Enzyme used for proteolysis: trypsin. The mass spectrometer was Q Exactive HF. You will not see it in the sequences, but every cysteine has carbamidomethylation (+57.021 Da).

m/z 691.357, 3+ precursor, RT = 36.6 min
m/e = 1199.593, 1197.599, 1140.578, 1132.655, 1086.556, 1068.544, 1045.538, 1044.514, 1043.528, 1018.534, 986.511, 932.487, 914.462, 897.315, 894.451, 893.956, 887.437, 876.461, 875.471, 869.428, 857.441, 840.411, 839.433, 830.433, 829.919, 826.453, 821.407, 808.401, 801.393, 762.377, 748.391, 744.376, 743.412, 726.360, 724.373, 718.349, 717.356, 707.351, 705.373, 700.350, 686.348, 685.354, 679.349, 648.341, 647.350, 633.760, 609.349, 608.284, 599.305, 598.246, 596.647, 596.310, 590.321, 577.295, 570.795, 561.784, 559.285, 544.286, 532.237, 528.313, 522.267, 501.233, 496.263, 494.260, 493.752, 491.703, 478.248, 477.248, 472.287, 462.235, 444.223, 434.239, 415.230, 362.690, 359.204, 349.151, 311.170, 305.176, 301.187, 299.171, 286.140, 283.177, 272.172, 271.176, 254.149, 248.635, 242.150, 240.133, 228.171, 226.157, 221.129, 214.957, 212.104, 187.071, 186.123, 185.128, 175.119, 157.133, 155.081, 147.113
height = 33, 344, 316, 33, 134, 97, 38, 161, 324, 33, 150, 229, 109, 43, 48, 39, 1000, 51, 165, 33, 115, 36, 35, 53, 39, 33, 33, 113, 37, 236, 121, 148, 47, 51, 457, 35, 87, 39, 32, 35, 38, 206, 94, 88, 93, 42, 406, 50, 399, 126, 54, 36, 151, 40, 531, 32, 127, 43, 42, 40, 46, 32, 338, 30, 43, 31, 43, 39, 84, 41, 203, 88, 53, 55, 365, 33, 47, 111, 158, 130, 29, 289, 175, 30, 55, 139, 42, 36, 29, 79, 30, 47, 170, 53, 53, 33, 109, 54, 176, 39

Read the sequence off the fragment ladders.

From precursor m/z 691.357 and charge 3+, the neutral mass comes to 2071.049 Da.

Start at 19.018 (water plus a proton) and follow the y series from the C-terminus:
y1 175.119: +156.101 = R
y2 272.172: +97.053 = P
y3 359.204: +87.032 = S
y4 496.263: +137.059 = H
y5 609.349: +113.086 = L/I
y6 724.373: +115.024 = D
y7 887.437: +163.064 = Y
y8 986.511: +99.074 = V
y9 1043.528: +57.017 = G
y10 1140.578: +97.050 = P
y11 1197.599: +57.021 = G
From the last y ion up to MH+: 874.46 = an unassigned stretch

The b series goes from the N-terminus, and its starting value is a proton (1.007):
b ion 187.071: +186.064 = a gap consistent with W, or A + D, or E + G
b ion 286.140: +99.069 = V
b ion 577.295: +291.155 = a gap consistent with K + Y
b ion 762.377: +185.082 = a gap consistent with A + N, or G + Q
b ion 875.471: +113.094 = L/I
b ion 932.487: +57.016 = G
b ion 1086.556: +154.069 = a gap consistent with G + P

That gives [gap 186.064]V[gap 291.155][gap 185.082]LGPGVYDLHSPR; these steps do not settle the rest. L = Leu or Ile.

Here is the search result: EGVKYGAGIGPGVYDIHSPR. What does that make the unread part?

186.064: EG, 186.064 by calculation
291.155: KY, 291.158 by calculation
185.082: GAG, 185.080 by calculation
Calculated mass 2071.049 Da; observed 2071.049 Da.

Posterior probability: 99%
Peak identities: 175.119 y1+; 272.172 y2+; 359.204 y3+; 496.263 y4+; 248.635 y4++; 609.349 y5+; 305.176 y5++; 724.373 y6+; 362.690 y6++; 887.437 y7+; 444.223 y7++; 986.511 y8+; 493.752 y8++; 1043.528 y9+; 522.267 y9++; 1140.578 y10+; 570.795 y10++; 1197.599 y11+; 599.305 y11++; 748.391 y15++; 829.919 y16++; 893.956 y17++; 596.310 y17+++; 648.341 y19+++; 187.071 b2+; 286.140 b3+; 577.295 b5+; 762.377 b8+; 875.471 b9+; 932.487 b10+; 1086.556 b12+; 857.441 b17++; 478.248 y4-H2O+; 707.351 y6-NH3+; 869.428 y7-H2O+; 561.784 y10-H2O++; 821.407 y16-NH3++; 559.285 b5-H2O+; 744.376 b8-H2O+; 914.462 b10-H2O+; 1068.544 b12-H2O+; 685.354 precursor-H2O+++; 155.081 internal-GP; 212.104 internal-GPG; 228.171 internal-VK; 242.150 internal-AGI; 254.149 internal-PGV; 299.171 internal-GAGI; 311.170 internal-GPGV; 349.151 internal-YGAG; 532.237 internal-PGVYD; 596.647 y17+++ isotope; 894.451 y17++ isotope